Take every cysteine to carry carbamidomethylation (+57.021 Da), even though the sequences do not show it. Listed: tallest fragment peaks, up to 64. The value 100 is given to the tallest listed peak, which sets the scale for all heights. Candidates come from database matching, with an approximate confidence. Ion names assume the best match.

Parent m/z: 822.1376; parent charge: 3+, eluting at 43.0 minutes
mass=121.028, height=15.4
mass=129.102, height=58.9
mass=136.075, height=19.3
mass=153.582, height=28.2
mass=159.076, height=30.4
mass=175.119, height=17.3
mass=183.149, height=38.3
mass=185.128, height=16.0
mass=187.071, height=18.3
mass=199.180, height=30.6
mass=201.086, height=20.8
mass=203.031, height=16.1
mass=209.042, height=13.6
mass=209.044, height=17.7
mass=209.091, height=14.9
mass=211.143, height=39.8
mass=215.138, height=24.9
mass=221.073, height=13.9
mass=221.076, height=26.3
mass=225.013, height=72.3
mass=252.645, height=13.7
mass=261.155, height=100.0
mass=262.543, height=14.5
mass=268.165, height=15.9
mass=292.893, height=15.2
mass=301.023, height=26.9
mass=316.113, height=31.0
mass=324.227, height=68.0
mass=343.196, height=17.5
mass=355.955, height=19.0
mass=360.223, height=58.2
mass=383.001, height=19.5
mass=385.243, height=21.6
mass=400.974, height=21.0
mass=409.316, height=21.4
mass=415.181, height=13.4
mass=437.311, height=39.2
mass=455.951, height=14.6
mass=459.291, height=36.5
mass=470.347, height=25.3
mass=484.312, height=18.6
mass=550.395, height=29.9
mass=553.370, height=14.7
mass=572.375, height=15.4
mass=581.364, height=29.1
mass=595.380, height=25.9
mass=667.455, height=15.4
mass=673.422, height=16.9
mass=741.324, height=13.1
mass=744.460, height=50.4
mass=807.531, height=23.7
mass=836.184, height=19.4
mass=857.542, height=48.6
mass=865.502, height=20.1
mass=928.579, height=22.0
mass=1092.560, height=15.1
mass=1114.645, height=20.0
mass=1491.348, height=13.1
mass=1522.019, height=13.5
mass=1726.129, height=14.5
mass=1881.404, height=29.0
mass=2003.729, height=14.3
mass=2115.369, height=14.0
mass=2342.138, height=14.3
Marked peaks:
- y1-H2O, 129.102
- b2, 159.076
- y2, 261.155
- internal AED, 316.113
- internal PLL, 324.227
- y3-NH3, 343.196
- y3, 360.223
- internal ATLV, 385.243
- internal AEDV, 415.181
- internal PLLI, 437.311
- y4, 459.291
- internal PLLII, 550.395
- a6, 553.370
- y5, 572.375
- b6, 581.364
- y6, 673.422
- y7, 744.460
- b8, 807.531
- y8, 857.542
- y9, 928.579
- y11, 1114.645
Leading candidate: TGVPLLIIAEDVEGEALATLVVNK - confident
Calculated mass: 2463.3836 Da; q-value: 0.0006; Stretches of unproven order: T1-G2, V3-L6, A9-E13, G14-E15, N23-K24

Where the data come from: Species listed for the study: Candidatus Kuenenia stuttgartensis and Candidatus Brocadia sapporoensis. Experimental condition: material: enrichment culture biomass. Proteins were proteolysed with trypsin. The instrument was Q Exactive, and the fragmentation method was HCD.